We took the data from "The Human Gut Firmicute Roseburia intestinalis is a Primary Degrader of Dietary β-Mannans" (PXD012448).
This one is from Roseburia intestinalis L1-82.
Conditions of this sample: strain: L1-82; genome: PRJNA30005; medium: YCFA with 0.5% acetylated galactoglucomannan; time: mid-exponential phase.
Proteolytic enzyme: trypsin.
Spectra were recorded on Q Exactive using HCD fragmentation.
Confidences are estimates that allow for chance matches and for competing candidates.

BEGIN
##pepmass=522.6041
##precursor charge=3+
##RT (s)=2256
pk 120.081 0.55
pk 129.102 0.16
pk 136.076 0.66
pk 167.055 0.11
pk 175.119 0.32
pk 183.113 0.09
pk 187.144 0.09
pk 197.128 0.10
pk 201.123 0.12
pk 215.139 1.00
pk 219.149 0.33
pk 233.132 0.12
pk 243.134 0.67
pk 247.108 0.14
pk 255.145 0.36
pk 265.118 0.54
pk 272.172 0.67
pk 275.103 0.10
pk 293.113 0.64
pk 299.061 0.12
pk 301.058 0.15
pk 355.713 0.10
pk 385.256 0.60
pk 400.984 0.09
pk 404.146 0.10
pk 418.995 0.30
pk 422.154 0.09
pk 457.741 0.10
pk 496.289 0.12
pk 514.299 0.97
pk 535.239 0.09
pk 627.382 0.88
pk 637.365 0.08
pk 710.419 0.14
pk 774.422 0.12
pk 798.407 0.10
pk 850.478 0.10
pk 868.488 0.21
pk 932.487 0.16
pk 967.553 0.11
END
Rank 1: LEYEVGTM[+15.9949]IEIPR
ID confidence: very strong, 99%
Calculated mass: 1564.7807 Da
Intensity explained: 75%
Bonds covered: 9 of 12
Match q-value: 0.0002
Protein's organism: Roseburia intestinalis
Order taken from the database: L1-E2, Y3-E4, G6-T7
Ions assigned: 175.119 = y1, 272.172 = y2, 385.256 = y3, 514.299 = y4, 627.382 = y5, 774.422 = y6, 932.487 = y8, 243.134 = b2, 535.239 = b4, 255.145 = y2-NH3, 496.289 = y4-H2O, 710.419 = y6-CH4SO, 868.488 = y8-CH4SO, 457.741 = y8-H2O^2, 967.553 = y9-CH4SO, 215.139 = a2, 265.118 = int. EY-CO, 275.103 = int. EY-H2O, 293.113 = int. EY, 404.146 = int. EYE-H2O, 422.154 = int. EYE, 136.076 = imm(Y)